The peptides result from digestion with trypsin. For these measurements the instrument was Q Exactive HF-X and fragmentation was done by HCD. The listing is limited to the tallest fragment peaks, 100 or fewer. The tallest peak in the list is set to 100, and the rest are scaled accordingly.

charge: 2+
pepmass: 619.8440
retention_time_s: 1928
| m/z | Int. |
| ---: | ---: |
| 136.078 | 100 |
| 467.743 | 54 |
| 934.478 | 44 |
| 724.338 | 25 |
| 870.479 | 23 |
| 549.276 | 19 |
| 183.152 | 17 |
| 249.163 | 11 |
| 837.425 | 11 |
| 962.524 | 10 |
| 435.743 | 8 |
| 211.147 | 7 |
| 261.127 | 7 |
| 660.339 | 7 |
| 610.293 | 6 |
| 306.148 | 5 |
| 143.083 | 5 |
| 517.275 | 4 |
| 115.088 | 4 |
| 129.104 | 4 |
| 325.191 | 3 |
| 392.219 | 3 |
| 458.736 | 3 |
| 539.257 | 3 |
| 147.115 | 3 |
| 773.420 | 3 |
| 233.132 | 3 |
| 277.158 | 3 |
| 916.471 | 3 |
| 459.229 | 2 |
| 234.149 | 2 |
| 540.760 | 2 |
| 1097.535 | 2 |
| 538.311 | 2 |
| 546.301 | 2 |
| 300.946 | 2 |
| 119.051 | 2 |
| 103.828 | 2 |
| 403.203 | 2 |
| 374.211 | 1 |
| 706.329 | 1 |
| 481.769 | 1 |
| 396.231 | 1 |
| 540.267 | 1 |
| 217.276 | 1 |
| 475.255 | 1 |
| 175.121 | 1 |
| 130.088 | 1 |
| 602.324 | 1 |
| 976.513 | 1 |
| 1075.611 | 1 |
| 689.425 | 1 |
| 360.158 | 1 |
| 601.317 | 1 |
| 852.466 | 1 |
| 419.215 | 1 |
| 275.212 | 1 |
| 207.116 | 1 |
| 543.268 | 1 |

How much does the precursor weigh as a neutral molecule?
Applying (m/z − 1.00728) × 2 yields 1237.673 Da.

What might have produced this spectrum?
- YLGSETALEKK (prob. 0.99)

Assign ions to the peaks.
129.10,y1-H2O
130.09,y1-NH3
136.08,Imm-Y
147.12,y1
249.16,a2
275.21,y2
277.16,b2
403.20,b4-H2O
481.77,y9++
538.31,y10++
689.43,y6
962.52,y9
1075.61,y10
Probably mixed in: AAYPINAM[+15.9949]GTSK (2+), giving b2 143.08, y2 234.15, b3 306.15, y4 392.22, y5 539.26, y6 610.29, y7 724.34, y8 837.43, y9 934.48